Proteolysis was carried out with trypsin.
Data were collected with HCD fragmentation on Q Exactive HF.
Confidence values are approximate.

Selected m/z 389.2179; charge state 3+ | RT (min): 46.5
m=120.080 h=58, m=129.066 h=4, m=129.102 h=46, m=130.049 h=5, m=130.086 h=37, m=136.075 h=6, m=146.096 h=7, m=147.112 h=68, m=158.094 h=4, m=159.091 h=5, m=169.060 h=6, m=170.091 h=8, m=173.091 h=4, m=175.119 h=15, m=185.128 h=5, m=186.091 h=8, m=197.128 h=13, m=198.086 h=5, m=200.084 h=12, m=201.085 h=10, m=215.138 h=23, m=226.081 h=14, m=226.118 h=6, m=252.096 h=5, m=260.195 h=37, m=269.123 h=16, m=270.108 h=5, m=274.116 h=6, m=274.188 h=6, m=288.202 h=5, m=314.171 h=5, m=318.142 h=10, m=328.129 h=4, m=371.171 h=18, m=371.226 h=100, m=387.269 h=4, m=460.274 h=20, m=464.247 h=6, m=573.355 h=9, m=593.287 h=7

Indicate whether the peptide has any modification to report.
No reportable modification.

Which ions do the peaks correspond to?
imm. F (120.080); y1-H2O (129.102); y1-NH3 (130.086); y1 (147.112); b3++ (159.091); int(AE-CO) (173.091); int(IA) (185.128); int(AE) (201.085); y2 (260.195); int(EIA) (314.171); y3-H2O (371.226); y4 (460.274); b4 (464.247); y5 (573.355); b5 (593.287)

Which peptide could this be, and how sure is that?
KTSFEIAELK (0.99)

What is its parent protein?
YEATS domain-containing protein 4 (Yeats4, Q9CR11), residues 189 to 198.

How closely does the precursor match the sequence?
The error is -6.1 ppm, given a calculated m/z of 389.2203.

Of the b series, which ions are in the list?
b3, b4 and b5.